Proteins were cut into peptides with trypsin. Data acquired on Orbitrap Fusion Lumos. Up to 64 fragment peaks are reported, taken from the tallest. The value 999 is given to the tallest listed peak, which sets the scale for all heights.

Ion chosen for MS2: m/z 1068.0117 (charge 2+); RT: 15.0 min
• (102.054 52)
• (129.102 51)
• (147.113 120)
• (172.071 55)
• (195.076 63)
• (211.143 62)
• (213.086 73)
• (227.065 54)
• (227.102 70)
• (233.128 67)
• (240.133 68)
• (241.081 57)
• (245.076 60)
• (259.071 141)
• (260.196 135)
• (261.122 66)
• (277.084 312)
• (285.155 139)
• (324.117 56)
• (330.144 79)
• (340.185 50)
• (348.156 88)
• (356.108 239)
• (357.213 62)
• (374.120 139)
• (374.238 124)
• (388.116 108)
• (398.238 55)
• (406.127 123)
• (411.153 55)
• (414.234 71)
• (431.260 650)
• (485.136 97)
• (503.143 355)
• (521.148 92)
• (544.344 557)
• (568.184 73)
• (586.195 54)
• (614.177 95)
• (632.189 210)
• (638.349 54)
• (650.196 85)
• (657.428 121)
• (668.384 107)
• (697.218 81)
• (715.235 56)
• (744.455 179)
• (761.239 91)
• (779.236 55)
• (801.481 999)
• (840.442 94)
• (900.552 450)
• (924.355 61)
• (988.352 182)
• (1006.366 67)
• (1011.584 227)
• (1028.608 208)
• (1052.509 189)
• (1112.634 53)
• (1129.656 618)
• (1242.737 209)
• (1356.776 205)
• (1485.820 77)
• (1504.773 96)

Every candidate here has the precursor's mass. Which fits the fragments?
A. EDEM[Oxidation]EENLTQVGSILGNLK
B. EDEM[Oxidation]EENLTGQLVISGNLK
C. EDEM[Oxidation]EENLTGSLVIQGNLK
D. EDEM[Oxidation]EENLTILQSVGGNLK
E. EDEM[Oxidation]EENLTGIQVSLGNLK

Answer: A, EDEM[Oxidation]EENLTQVGSILGNLK. Series b and y, matched ions: 20 for A, 15 for B, 15 for C, 15 for D and 16 for E.

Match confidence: 0.99
Marked peaks:
mz,ion
102.054,a1
129.102,y1-H2O
147.113,y1
172.071,internal GN
227.065,b2-H2O
245.076,b2
260.196,y2
277.084,internal EM[Oxidation]
285.155,internal QVG
356.108,b3-H2O
357.213,y3-NH3
374.120,b3
374.238,y3
388.116,internal EM[Oxidation]E-H2O
398.238,internal ILGN
406.127,internal EM[Oxidation]E
414.234,y4-NH3
431.260,y4
503.143,b4-H2O
521.148,b4
544.344,y5
586.195,b5-CH4SO
632.189,b5-H2O
650.196,b5
657.428,y6
715.235,b6-CH4SO
744.455,y7
779.236,b6
801.481,y8
900.552,y9
988.352,b8-H2O
1006.366,b8
1011.584,y10-NH3
1028.608,y10
1112.634,y11-NH3
1129.656,y11
1242.737,y12
1356.776,y13
1485.820,y14